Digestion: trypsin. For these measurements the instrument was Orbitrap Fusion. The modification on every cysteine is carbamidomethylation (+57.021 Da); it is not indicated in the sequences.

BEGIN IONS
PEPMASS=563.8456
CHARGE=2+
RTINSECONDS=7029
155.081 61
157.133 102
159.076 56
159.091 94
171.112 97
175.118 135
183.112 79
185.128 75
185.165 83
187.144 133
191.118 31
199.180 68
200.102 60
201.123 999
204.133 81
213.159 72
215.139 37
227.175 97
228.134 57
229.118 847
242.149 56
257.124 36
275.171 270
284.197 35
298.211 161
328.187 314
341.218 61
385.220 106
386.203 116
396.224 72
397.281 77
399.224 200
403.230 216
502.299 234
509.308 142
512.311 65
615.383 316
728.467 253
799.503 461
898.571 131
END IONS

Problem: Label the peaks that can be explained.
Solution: 204.133 y2 | 275.171 y3 | 403.230 y4 | 502.299 y5 | 615.383 y6 | 728.467 y7 | 799.503 y8 | 898.571 y9 | 229.118 b2 | 328.187 b3 | 399.224 b4 | 512.311 b5 | 385.220 y4-H2O | 386.203 y4-NH3 | 201.123 a2 | 157.133 internal AI-CO | 171.112 internal VA | 185.128 internal AI | 185.165 internal LV-CO | 199.180 internal IL-CO | 200.102 internal QA | 213.159 internal LV | 227.175 internal IL | 228.134 internal VQ | 257.124 internal QAG | 284.197 internal LVA | 298.211 internal AIL | 341.218 internal LVQ | 397.281 internal LVAI

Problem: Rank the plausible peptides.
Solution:
1) DLVAILVQAGK (almost certain)